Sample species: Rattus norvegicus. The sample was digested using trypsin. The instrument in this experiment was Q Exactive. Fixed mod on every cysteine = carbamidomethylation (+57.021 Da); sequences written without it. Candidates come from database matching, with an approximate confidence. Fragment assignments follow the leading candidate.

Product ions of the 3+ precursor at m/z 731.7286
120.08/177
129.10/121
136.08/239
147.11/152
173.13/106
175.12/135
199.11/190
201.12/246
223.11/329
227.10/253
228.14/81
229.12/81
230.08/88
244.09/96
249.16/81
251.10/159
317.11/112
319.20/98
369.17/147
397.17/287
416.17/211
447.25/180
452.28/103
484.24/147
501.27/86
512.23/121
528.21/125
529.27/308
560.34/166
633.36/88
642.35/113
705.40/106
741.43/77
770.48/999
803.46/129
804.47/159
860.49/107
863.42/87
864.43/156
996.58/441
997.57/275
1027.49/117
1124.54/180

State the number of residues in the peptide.
Length: 20 residues.

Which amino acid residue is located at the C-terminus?
Lysine, i.e. K.

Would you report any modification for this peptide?
The answer is no.

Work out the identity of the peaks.
y1 +K 147.11; y3 +TA 319.20; y4 +Q 447.25; y5 +I 560.34; y7 +PL 770.48; y9 +PE 996.58; b2 +IS 201.12; b5 +DNV 529.27; b6 +L 642.35; b7 +V 741.43; y1-H2O 129.10; b5-NH3 512.23; a2 173.13; a5 501.27; SDN internal 317.11

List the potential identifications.
ISDNVLVDINNPEPLIQTAK
Assignment confidence: 0.99